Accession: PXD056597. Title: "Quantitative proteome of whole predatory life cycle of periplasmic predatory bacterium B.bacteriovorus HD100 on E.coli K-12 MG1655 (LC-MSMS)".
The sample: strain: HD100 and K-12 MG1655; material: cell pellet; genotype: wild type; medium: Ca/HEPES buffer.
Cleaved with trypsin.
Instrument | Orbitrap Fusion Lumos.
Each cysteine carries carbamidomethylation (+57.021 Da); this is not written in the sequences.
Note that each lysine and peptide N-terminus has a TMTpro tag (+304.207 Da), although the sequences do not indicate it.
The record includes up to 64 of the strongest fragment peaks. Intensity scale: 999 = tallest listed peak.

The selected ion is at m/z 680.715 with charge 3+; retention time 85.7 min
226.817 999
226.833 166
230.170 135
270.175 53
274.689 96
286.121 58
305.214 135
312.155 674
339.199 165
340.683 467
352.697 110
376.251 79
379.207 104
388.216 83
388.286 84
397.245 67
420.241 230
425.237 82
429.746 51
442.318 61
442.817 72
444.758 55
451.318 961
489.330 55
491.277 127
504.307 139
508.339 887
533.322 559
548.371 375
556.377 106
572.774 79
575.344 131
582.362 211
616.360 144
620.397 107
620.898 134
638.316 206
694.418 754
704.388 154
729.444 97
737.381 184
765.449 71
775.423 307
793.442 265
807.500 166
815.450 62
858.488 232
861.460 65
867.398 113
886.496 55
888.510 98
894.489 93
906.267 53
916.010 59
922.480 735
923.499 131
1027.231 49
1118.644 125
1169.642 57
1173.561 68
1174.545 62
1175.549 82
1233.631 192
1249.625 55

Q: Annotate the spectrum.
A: 451.318 [y1] | 508.339 [y2] | 694.418 [y3] | 807.500 [y4] | 1118.644 [y7] | 420.241 [b1] | 533.322 [b2] | 793.442 [b4] | 922.480 [b5] | 1233.631 [b8] | 339.199 [y3-NH3(2+)] | 616.360 [b3-CH4SO] | 729.444 [b4-CH4SO] | 858.488 [b5-CH4SO] | 765.449 [a4] | 894.489 [a5] | 312.155 [int(PVD)] | 425.237 [int(PVDI)] | 305.214 [cleaved tag]

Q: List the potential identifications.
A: DIM(ox)IEPVDIWGK
Est. probability: 99%

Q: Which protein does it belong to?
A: GTPase Der (engA, Q6MLR3), residues 47 to 58.

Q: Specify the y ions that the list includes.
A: y1, y2, y3, y4 and y7.

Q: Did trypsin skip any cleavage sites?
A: None were missed.

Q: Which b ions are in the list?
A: b1, b2, b4, b5 and b8.